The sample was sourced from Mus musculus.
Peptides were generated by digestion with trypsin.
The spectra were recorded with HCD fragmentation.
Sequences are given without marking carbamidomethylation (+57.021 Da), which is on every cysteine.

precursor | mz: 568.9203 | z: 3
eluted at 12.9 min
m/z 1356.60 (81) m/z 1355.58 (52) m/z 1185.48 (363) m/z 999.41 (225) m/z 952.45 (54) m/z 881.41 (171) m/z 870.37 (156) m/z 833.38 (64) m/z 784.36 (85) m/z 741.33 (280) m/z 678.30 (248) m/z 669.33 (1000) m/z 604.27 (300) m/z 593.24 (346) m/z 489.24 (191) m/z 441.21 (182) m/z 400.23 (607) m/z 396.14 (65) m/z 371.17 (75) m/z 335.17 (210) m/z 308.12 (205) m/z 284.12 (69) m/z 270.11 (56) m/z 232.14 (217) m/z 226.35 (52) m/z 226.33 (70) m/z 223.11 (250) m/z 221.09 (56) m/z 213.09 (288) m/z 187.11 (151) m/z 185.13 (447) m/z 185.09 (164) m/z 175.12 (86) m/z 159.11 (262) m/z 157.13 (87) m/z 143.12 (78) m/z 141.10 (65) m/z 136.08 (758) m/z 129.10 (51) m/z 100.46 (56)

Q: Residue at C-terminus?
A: Arginine, i.e. R.

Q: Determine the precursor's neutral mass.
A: In daltons, 1703.739, from (m/z − 1.00728) × 3.

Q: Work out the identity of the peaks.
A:
136.08,immonium Y
1185.48,y10
593.24,y10^2+
604.27,y5
741.33,y6
159.11,a2
678.30,y12^2+
999.41,y8
232.14,y2
308.12,int(SYG)
489.24,y4
870.37,y7
187.11,b2
175.12,y1
1356.60,y12 isotope
371.17,y6^2+
221.09,int(YG)
1355.58,y12

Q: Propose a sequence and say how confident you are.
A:
1. VSYGIGEEEHDQEGR (prob. 99%)